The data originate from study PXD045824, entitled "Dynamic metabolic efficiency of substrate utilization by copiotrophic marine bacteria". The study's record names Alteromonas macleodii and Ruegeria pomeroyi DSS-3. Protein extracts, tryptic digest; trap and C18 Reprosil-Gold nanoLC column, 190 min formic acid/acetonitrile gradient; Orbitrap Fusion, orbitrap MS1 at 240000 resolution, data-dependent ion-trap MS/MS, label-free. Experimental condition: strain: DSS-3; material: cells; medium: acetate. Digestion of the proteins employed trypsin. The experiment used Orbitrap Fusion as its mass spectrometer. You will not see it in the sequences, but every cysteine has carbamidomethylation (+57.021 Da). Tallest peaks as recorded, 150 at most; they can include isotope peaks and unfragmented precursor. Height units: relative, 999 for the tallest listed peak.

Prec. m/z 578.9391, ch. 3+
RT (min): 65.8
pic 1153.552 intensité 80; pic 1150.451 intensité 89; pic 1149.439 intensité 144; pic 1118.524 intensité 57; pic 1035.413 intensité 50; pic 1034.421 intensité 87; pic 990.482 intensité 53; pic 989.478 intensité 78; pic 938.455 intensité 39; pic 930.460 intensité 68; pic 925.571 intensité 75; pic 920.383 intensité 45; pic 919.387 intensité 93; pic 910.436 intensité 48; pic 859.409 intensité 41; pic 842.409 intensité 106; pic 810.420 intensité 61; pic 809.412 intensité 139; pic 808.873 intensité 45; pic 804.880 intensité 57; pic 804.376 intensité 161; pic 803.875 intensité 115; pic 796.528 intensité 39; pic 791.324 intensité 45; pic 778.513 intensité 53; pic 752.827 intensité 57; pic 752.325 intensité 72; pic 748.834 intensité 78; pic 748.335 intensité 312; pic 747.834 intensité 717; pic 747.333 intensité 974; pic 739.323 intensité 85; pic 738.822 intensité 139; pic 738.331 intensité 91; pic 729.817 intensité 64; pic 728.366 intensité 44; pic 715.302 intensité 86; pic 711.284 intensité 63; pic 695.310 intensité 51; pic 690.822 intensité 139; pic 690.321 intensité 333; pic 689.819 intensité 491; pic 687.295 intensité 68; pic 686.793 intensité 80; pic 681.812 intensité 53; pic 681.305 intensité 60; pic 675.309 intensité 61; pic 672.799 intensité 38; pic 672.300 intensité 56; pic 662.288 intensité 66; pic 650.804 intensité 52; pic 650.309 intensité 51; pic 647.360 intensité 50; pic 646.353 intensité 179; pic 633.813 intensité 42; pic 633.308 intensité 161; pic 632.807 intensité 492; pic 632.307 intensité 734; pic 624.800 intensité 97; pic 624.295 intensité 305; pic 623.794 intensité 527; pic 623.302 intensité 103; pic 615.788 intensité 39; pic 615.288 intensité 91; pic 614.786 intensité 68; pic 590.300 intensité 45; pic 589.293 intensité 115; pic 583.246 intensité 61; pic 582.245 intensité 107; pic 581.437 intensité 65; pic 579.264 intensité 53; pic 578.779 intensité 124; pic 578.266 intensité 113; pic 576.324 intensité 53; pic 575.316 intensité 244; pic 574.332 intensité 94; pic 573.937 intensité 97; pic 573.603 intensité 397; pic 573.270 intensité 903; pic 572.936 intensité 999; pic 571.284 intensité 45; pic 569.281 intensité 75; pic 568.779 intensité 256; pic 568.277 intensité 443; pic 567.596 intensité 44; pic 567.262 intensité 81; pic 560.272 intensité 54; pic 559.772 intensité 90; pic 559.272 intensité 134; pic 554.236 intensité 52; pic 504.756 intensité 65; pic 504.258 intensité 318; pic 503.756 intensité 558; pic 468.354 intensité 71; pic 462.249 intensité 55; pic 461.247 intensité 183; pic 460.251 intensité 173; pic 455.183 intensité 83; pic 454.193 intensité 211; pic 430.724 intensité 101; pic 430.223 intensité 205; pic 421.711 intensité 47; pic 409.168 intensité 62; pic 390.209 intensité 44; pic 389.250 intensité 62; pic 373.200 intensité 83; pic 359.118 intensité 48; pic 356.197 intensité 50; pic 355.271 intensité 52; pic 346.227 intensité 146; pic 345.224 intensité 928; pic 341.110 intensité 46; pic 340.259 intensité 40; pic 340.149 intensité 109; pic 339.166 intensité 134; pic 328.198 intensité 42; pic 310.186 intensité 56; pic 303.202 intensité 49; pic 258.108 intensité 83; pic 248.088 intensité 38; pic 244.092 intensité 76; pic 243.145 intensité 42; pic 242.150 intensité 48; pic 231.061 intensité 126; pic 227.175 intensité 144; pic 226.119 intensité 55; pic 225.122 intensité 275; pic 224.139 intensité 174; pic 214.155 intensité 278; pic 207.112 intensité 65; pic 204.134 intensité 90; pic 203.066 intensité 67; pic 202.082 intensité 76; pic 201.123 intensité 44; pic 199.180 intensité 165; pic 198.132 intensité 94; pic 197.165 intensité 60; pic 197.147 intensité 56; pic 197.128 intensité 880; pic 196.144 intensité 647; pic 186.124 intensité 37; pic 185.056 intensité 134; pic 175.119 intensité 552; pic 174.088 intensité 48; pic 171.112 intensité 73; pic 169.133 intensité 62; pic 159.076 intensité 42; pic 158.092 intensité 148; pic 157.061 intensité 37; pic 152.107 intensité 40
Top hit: QLDDQEFNREDGLR
How sure: confident
Formula: C71H111N23O28
Theoretical neutral mass: 1733.7969 Da
Explained intensity: 69%
Cleavages seen: 12 of 13
Organism: Ruegeria pomeroyi
Neutral mass: 1733.795 Da
Identified fragments: y1-NH3 158.09, internal GL 171.11, y1 175.12, internal DD-CO 203.07, a2 214.16, b2-H2O 224.14, b2-NH3 225.12, internal DD 231.06, b2 242.15, internal DQ 244.09, internal QE 258.11, y3-NH3 328.20, b3-H2O 339.17, b3-NH3 340.15, y3 345.22, y3 iso1 346.23, internal DDQ 359.12, y6 2+ 373.20, y7-NH3 2+ 421.71, y7 2+ 430.22, y7 2+ iso1 430.72, b4-H2O 454.19, y4 460.25, y8 2+ 503.76, y8 2+ iso1 504.26, y8 2+ iso2 504.76, y9-H2O 2+ 559.27, y9-H2O 2+ iso1 559.77, y9-H2O 2+ iso2 560.27, y9 2+ 568.28, y9 2+ iso1 568.78, y9 2+ iso2 569.28, y5-H2O 571.28, prec-H2O 3+ 572.94, prec-H2O 3+ iso1 573.27, prec-H2O 3+ iso2 573.60, prec-H2O 3+ iso3 573.94, b5-H2O 582.25, b5-H2O iso1 583.25, y5 589.29, y5 iso1 590.30, y10-H2O 2+ 623.30, y10-NH3 2+ 623.79, y10-NH3 2+ iso1 624.30, y10-NH3 2+ iso2 624.80, y10 2+ 632.31, y10 2+ iso1 632.81, y10 2+ iso2 633.31, y10 2+ iso3 633.81, y11-NH3 2+ 681.31, y11-NH3 2+ iso1 681.81, b11-H2O 2+ 686.79, b11-H2O 2+ iso1 687.30, y11 2+ 689.82, y11 2+ iso1 690.32, y11 2+ iso2 690.82, b12-H2O 2+ 715.30, y6-NH3 728.37, y12-H2O 2+ 738.33, y12-NH3 2+ 738.82, y12-NH3 2+ iso1 739.32, y12 2+ 747.33, y12 2+ iso1 747.83, y12 2+ iso2 748.34, y12 2+ iso3 748.83, y13 2+ 803.88, y13 2+ iso1 804.38, y13 2+ iso2 804.88, y7-NH3 842.41, y8-NH3 989.48, y8-NH3 iso1 990.48, y9-NH3 1118.52